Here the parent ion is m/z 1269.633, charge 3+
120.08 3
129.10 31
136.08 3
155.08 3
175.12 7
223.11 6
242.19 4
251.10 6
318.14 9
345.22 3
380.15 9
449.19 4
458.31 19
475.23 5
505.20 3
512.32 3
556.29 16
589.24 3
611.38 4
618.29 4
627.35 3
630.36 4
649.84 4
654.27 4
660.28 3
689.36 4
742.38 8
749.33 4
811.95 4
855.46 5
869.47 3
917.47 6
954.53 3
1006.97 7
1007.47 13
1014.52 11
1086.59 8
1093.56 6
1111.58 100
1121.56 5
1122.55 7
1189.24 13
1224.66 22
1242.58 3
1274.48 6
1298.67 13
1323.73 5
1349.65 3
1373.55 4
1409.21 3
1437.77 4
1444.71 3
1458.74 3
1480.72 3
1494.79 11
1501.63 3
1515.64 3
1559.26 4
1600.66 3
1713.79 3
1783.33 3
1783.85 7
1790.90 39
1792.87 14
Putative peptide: IKPGYMGTAASC(+57.02)YDVQVIDDKGNVLPPGTEGDIGIR
Reliability: 98%
Modified residues: carbamidomethylation on C12; Elemental formula: C165H264N44O55S2; Theoretical neutral mass: 3805.8655 Da; Bonds covered: 16 of 35; Observed mass: 3805.877 Da; Residues whose order the peaks leave open: I1-K2, P3-M6, G7-A9, S11-D20, G28-E30, G31-D32, G34-I35
Identified fragments:
  136.08 Y immonium
  155.08 internal-PG
  175.12 y1
  242.19 b2
  318.14 internal-PGY
  345.22 y3
  449.19 internal-PGYM
  458.31 y4
  556.29 y11^2
  630.36 y6
  742.38 y7-NH3
  749.33 b14-H2O^2
  811.95 y16^2
  917.47 y9
  1014.52 y10
  1093.56 y11-H2O
  1111.58 y11
  1189.24 y34^3
  1224.66 y12
  1242.58 b23^2
  1323.73 y13
  1409.21 y26^2
  1437.77 y14
  1444.71 y27^2
  1494.79 y15
  1559.26 y30^2

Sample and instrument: The sample derives from Homo sapiens. Sample details: material: liver tissue; method: LC-MS/MS, Q Exactive HF. The digesting enzyme was trypsin. Frag. method: HCD.